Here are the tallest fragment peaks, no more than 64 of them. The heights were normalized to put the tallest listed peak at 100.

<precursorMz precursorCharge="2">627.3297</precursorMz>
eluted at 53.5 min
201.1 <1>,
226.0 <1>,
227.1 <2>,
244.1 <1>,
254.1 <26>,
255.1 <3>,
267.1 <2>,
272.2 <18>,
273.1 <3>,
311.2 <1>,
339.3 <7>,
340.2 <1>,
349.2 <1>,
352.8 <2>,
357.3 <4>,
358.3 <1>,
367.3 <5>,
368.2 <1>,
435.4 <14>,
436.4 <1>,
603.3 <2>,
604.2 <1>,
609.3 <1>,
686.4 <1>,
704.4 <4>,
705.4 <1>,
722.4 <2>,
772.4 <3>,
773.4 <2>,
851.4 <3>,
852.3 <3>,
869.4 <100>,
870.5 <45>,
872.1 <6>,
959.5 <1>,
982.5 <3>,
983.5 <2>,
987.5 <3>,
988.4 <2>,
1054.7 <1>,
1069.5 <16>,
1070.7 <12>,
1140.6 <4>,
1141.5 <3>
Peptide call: LASIPGRYETF - 0.99
Molecular formula: C58H88N14O17 | Calculated mass: 1252.6452 Da | Precursor mass error: -0.3 ppm | Explained intensity: 85% | Bonds covered: 6 of 10 | Measured neutral mass: 1252.645 Da | Specificity: one end was not made by the enzyme
Interpreted peaks:
244.1,a3
254.1,b3-H2O
267.1,y2
272.2,b3
357.3,a4
367.3,b4-H2O
368.2,b4-H2O isotope
435.4,y7 2+
772.4,y6
773.4,y6 isotope
851.4,y7-H2O
852.3,y7-NH3
869.4,y7
870.5,y7 isotope
982.5,y8
983.5,y8 isotope
987.5,b9
988.4,b9 isotope
1069.5,y9
1070.7,y9 isotope
1140.6,y10
1141.5,y10 isotope

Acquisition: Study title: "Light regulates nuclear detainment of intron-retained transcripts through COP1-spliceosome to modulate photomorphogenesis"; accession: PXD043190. Sample species: Arabidopsis thaliana. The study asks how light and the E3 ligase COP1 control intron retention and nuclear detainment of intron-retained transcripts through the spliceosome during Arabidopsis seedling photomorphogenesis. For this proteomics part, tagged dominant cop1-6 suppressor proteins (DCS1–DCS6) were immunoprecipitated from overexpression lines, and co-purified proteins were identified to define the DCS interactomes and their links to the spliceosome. Digestion protease: trypsin. These are HCD spectra acquired on Orbitrap Fusion. Low-resolution MS/MS; allow 0.5 m/z on fragment masses.